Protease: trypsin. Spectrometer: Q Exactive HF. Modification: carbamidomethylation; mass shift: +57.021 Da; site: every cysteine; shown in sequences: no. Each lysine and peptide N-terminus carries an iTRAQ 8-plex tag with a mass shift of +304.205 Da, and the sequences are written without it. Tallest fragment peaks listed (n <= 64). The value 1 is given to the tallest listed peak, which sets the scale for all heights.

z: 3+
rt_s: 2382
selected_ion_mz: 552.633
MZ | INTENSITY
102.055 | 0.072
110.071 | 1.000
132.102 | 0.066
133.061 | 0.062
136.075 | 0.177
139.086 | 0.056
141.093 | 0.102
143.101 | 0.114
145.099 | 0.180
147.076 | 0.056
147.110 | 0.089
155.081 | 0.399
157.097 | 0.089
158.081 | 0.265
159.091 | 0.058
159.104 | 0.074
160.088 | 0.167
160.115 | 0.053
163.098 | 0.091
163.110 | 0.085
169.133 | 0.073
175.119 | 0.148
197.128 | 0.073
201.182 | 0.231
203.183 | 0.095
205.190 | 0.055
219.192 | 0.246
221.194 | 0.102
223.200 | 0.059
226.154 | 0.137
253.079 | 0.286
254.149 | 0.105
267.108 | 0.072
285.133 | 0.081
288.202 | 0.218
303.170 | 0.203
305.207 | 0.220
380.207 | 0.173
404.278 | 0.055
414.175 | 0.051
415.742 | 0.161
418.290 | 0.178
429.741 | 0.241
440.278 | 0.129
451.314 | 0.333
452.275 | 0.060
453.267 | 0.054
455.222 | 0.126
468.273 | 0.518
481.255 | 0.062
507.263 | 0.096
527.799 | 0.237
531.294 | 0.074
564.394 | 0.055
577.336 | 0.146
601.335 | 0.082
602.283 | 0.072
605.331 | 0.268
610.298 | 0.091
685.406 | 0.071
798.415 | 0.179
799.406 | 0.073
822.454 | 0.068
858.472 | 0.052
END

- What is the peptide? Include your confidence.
  YHPGVPVFHEGL (confidence 99%)

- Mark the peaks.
  y1 +L	132.10
y4 +HEG	455.22
y7 +PVF	798.42
b1 +Y	468.27
b2 +H	605.33
b2^2+	303.17
b4^2+ +PG	380.21
b5 +V	858.47
b5^2+	429.74
b7^2+ +PV	527.80
b8^2+ +F	601.34
a1	440.28
a2	577.34
PGV internal	254.15
FHE internal	414.18
PVFH internal	481.26
PVFHE internal	610.30
immonium E	102.06
immonium H	110.07
immonium Y	136.08

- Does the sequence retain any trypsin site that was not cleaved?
  None present.

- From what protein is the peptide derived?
  Cysteine and histidine-rich domain-containing protein 1 (C7M84_023273, A0A3R7QYL6), residues 174 to 185.

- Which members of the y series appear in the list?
  y1, y4 and y7.